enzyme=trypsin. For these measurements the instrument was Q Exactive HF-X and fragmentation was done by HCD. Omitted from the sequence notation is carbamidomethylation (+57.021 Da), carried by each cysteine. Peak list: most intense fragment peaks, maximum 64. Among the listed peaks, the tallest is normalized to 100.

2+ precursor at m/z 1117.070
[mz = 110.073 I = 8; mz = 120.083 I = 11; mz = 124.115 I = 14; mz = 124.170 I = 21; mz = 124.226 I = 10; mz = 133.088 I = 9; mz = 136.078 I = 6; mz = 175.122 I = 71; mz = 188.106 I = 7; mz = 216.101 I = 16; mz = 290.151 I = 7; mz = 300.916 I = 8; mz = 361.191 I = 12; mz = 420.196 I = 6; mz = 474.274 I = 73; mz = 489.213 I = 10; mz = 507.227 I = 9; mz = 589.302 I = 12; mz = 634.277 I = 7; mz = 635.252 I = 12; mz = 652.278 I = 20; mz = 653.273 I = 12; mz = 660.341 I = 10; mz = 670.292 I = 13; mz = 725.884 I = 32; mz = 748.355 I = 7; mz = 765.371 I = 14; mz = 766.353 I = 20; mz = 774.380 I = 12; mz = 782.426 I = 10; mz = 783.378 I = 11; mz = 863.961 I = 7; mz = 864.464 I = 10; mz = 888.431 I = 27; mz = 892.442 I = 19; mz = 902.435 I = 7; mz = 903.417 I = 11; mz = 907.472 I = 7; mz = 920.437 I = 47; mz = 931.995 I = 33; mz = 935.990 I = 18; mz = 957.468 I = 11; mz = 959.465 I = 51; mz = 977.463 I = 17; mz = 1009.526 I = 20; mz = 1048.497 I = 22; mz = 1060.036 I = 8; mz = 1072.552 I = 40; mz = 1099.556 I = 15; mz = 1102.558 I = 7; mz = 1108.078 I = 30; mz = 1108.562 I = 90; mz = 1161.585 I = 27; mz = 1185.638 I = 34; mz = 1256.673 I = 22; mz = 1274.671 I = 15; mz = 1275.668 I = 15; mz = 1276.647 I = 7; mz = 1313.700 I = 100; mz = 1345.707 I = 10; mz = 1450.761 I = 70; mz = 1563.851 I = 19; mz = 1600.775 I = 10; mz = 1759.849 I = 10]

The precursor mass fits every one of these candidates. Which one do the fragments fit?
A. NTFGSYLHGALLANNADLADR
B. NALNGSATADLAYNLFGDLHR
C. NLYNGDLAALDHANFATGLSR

Option A. b and y ion matches: 32 for A, 3 for B and 2 for C.

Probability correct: 99%
Explained peaks: y(13)+ at 1313.700; precursor-NH3++ at 1108.562; y(4)+ at 474.274; y(1)+ at 175.122; y(14)+ at 1450.761; y(9)+ at 959.465; b(8)+ at 920.437; y(10)+ at 1072.552; y(11)+ at 1185.638; y(14)++ at 725.884; y(8)+ at 888.431; b(11)+ at 1161.585; b(10)+ at 1048.497; y(12)+ at 1256.673; b(7)-NH3+ at 766.353; b(6)-H2O+ at 652.278; y(19)++ at 1009.526; y(15)+ at 1563.851; a(8)+ at 892.442; y(18)++ at 935.990; b(9)+ at 977.463; b(2)+ at 216.101; b(12)+ iso1 at 1275.668; b(12)+ at 1274.671; b(7)-H2O+ at 765.371; b(6)+ at 670.292; y(5)+ at 589.302; y(3)+ at 361.191; y(7)+ at 774.380; F immonium at 120.083; b(7)+ at 783.378; b(8)-NH3+ at 903.417; b(13)+ at 1345.707; b(5)-H2O+ at 489.213; b(17)+ at 1759.849; y(16)++ iso1 at 864.464; y(15)++ at 782.426; y(6)+ at 660.341; b(5)+ at 507.227; H immonium at 110.073; y(17)++ at 907.472; y(2)+ at 290.151; b(8)-H2O+ at 902.435; y(16)++ at 863.961; a(2)+ at 188.106; b(4)+ at 420.196; Y immonium at 136.078